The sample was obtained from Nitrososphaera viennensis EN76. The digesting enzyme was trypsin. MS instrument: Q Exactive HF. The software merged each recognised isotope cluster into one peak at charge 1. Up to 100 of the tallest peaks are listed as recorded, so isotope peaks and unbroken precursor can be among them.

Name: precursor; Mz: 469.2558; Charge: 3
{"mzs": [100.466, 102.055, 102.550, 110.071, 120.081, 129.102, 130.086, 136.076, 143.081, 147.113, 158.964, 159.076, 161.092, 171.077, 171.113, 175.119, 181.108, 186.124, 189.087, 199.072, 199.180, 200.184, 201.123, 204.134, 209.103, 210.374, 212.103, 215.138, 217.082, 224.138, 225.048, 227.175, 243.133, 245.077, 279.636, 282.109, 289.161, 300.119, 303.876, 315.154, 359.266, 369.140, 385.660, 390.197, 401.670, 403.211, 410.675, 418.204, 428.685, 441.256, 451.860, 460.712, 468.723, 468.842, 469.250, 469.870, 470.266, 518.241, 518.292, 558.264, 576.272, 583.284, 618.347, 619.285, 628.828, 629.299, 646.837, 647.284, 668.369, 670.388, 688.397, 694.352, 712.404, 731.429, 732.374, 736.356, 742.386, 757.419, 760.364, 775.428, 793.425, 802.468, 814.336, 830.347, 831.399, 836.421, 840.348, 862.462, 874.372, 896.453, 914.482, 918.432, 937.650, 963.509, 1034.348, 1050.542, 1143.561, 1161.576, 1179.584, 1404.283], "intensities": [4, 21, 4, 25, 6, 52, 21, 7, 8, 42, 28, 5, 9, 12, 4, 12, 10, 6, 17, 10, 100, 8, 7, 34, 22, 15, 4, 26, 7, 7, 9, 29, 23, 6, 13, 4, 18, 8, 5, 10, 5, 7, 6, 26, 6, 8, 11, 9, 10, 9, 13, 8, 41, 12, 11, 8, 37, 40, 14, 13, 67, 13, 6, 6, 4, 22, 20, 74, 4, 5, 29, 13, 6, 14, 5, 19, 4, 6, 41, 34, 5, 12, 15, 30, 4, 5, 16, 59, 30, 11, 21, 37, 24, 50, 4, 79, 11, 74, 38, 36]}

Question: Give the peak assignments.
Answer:
- 102.055: immonium E
- 129.102: y1-H2O
- 130.086: y1-NH3
- 147.113: y1
- 186.124: y2-H2O
- 199.180: a2
- 200.184: a2 iso1
- 204.134: y2
- 227.175: b2
- 390.197: y4
- 518.292: y5
- 646.837: y13^2
- 670.388: y7-H2O
- 688.397: y7
- 757.419: y8-H2O
- 775.428: y8
- 862.462: y9
- 963.509: y10
- 1050.542: y11
- 1161.576: y12-H2O
- 1179.584: y12

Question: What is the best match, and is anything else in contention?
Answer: ILESTSSGLKGEGK
Match probability: 99%
Alternatives: nothing close

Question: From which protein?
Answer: Nitrogen regulatory protein P-II (NVIE_014550, A0A060HQ70), residues 79 to 92.